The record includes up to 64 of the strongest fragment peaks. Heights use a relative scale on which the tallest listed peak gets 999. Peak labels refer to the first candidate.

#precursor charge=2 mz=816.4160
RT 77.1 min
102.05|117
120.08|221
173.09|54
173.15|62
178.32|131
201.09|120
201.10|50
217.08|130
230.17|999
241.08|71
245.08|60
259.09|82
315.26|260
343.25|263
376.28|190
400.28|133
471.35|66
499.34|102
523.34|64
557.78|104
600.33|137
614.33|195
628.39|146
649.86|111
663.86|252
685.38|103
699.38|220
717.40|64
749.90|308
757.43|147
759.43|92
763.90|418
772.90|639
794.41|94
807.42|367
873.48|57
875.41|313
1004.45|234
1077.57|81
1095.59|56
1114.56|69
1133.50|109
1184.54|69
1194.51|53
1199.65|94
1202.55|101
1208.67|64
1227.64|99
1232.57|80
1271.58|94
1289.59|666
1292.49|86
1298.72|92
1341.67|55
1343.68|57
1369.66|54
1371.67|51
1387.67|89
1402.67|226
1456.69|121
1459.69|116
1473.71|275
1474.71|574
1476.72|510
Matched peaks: none
Proposed sequence: unidentified
Neutral mass: 1630.817 Da

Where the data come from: The biological source of the sample is Mus musculus. Conditions of this sample: strain: C57BL/6J; material: quadriceps muscle; extract: TiO2 phosphopeptide enrichment (acetyl-lysine flow-through); sex: female; mixed groups: young, aged, aged + Corylin, pooled reference. Proteins were cut into peptides with trypsin. Mass spectrometer used: Orbitrap Fusion Lumos.